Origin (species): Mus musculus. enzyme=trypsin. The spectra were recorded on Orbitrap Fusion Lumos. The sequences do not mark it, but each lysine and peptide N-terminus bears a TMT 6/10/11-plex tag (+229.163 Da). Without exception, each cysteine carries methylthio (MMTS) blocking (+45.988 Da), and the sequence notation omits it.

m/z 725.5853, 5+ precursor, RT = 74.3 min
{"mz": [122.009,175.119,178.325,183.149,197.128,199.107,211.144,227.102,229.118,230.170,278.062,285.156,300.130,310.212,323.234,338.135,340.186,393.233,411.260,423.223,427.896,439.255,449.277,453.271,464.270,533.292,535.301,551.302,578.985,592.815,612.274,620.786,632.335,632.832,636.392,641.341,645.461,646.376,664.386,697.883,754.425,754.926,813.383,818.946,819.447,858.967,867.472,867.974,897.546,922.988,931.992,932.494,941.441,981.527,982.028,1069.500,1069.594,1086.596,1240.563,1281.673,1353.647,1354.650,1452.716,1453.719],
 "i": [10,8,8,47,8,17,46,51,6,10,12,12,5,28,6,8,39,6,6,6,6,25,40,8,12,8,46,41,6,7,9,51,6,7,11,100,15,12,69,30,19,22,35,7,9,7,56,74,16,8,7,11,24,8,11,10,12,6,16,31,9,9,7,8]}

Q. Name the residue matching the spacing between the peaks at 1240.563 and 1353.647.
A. Taking the difference yields 113.084, in agreement with leucine or isoleucine (L/I), residue mass 113.084.

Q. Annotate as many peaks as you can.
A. [(175.119, "y1 +R"), (645.461, "y3 +LK"), (323.234, "y3^2"), (897.546, "y5 +HD"), (449.277, "y5^2"), (1069.594, "y7 +GD"), (535.301, "y7^2"), (592.815, "y8^2 +D"), (1281.673, "y9 +P"), (641.341, "y9^2"), (427.896, "y9^3"), (697.883, "y10^2 +L"), (754.425, "y11^2 +I"), (818.946, "y12^2 +E"), (867.472, "y13^2 +P"), (931.992, "y14^2 +E"), (981.527, "y15^2 +V"), (1086.596, "y17^2 +PI"), (393.233, "b1 +Y"), (464.270, "b2 +A"), (551.302, "b3 +S"), (664.386, "b4 +I"), (813.383, "b5 +C"), (941.441, "b6 +Q"), (1069.500, "b7 +Q"), (1240.563, "b9 +NG"), (1353.647, "b10 +I"), (1452.716, "b11 +V"), (632.335, "y9-H2O^2"), (632.832, "y9-NH3^2"), (858.967, "y13-NH3^2"), (922.988, "y14-H2O^2"), (533.292, "b3-H2O"), (646.376, "b4-H2O"), (636.392, "a4"), (183.149, "internal PI-CO"), (197.128, "internal VP"), (199.107, "internal EP-CO"), (211.144, "internal PI"), (227.102, "internal EP"), (229.118, "internal VE"), (278.062, "internal CQ"), (285.156, "internal NGI"), (300.130, "internal QNG"), (310.212, "internal IVP"), (340.186, "internal PEI"), (439.255, "internal PIVE"), (453.271, "internal PEIL"), (230.170, "tag ion"), (754.926, "y11^2 iso1"), (819.447, "y12^2 iso1"), (867.974, "y13^2 iso1"), (932.494, "y14^2 iso1"), (982.028, "y15^2 iso1"), (1354.650, "b10 iso1"), (1453.719, "b11 iso1")]

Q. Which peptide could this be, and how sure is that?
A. YASICQQNGIVPIVEPEILPDGDHDLKR, probability 0.99